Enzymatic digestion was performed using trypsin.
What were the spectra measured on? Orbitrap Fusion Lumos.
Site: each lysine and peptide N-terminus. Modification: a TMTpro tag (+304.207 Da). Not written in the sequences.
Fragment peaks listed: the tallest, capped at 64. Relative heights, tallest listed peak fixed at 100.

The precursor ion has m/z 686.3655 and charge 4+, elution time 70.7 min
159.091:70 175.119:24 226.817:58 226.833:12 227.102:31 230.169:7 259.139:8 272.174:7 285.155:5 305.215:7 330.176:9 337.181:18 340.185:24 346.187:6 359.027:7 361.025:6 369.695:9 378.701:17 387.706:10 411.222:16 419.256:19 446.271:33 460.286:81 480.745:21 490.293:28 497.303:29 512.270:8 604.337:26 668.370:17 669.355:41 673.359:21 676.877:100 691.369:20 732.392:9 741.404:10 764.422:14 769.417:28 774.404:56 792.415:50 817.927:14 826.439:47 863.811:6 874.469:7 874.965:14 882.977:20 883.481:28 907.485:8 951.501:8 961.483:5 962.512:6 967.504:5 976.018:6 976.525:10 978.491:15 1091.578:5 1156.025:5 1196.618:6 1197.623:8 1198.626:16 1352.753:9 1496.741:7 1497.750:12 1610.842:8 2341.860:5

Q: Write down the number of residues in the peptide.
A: The peptide has 19 residues.

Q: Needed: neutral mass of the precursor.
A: 2741.433 Da, from (m/z − 1.00728) × 4.

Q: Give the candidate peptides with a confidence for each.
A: NANSTWLNGQPFDKDLSAR [99%]

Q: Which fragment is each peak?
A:
m/z 175.119: y1
m/z 446.271: y4
m/z 497.303: y6^2
m/z 1352.753: y9
m/z 676.877: y9^2
m/z 769.417: y11^2
m/z 826.439: y12^2
m/z 882.977: y13^2
m/z 976.018: y14^2
m/z 419.256: b1
m/z 490.293: b2
m/z 604.337: b3
m/z 691.369: b4
m/z 792.415: b5
m/z 978.491: b6
m/z 1091.578: b7
m/z 668.370: y9-NH3^2
m/z 732.392: y10-NH3^2
m/z 817.927: y12-NH3^2
m/z 874.469: y13-NH3^2
m/z 967.504: y14-NH3^2
m/z 673.359: b4-H2O
m/z 774.404: b5-H2O
m/z 1196.618: b16-H2O^2
m/z 764.422: a5
m/z 285.155: LNG internal
m/z 907.485: PFDKD internal
m/z 159.091: imm. W
m/z 305.215: whole tag
m/z 874.965: y13-NH3^2 M+1
m/z 883.481: y13^2 M+1
m/z 976.525: y14^2 M+1

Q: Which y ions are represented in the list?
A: y1, y4, y6, y9, y11, y12, y13 and y14.